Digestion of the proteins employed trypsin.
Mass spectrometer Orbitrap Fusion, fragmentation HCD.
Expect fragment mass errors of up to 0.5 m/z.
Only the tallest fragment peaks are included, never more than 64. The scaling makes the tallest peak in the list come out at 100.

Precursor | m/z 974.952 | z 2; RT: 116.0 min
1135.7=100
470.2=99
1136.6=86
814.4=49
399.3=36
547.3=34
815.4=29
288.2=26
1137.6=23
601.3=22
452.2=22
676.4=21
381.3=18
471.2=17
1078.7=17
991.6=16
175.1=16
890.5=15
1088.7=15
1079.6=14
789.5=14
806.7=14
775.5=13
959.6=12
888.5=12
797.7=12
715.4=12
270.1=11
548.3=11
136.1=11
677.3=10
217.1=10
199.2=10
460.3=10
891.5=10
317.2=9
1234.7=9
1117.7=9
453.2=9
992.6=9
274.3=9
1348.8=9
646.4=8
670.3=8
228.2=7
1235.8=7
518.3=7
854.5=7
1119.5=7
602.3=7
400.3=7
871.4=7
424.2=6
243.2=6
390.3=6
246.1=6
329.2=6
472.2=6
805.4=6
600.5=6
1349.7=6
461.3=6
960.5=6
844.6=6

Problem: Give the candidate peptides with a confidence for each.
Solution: (pyro)-QASEAMNVGSTTLESWVR
Estimated confidence: firm

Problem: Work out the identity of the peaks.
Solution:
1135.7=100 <y_10>
470.2=99 <b_5>
1136.6=86 <y_10 M+1>
814.4=49 <b_8>
399.3=36 <b_4>
547.3=34 <y_4>
815.4=29 <b_8 M+1>
288.2=26 <unassigned>
1137.6=23 <unassigned>
601.3=22 <b_6>
452.2=22 <b_5-H2O>
676.4=21 <y_5>
381.3=18 <b_4-H2O>
471.2=17 <b_5 M+1>
1078.7=17 <y_9>
991.6=16 <y_8>
175.1=16 <y_1>
890.5=15 <y_7>
1088.7=15 <unassigned>
1079.6=14 <y_9 M+1>
789.5=14 <y_6>
806.7=14 <unassigned>
775.5=13 <unassigned>
959.6=12 <unassigned>
888.5=12 <unassigned>
797.7=12 <unassigned>
715.4=12 <b_7>
270.1=11 <b_3>
548.3=11 <y_4 M+1>
136.1=11 <unassigned>
677.3=10 <y_5 M+1>
217.1=10 <unassigned>
199.2=10 <unassigned>
460.3=10 <y_3>
891.5=10 <y_7 M+1>
317.2=9 <unassigned>
1234.7=9 <y_11>
1117.7=9 <y_10-H2O>
453.2=9 <unassigned>
992.6=9 <y_8 M+1>
274.3=9 <y_2>
1348.8=9 <y_12>
646.4=8 <unassigned>
670.3=8 <unassigned>
228.2=7 <unassigned>
1235.8=7 <y_11 M+1>
518.3=7 <unassigned>
854.5=7 <b_9-NH3>
1119.5=7 <unassigned>
602.3=7 <b_6 M+1>
400.3=7 <b_4 M+1>
871.4=7 <b_9>
424.2=6 <unassigned>
243.2=6 <unassigned>
390.3=6 <unassigned>
246.1=6 <unassigned>
329.2=6 <unassigned>
472.2=6 <unassigned>
805.4=6 <unassigned>
600.5=6 <unassigned>
1349.7=6 <y_12 M+1>
461.3=6 <unassigned>
960.5=6 <unassigned>
844.6=6 <unassigned>

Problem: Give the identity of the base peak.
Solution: m/z 1135.7: y_10, the last 10 residues (GSTTLESWVR), charge 1+.

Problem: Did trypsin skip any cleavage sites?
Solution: None present.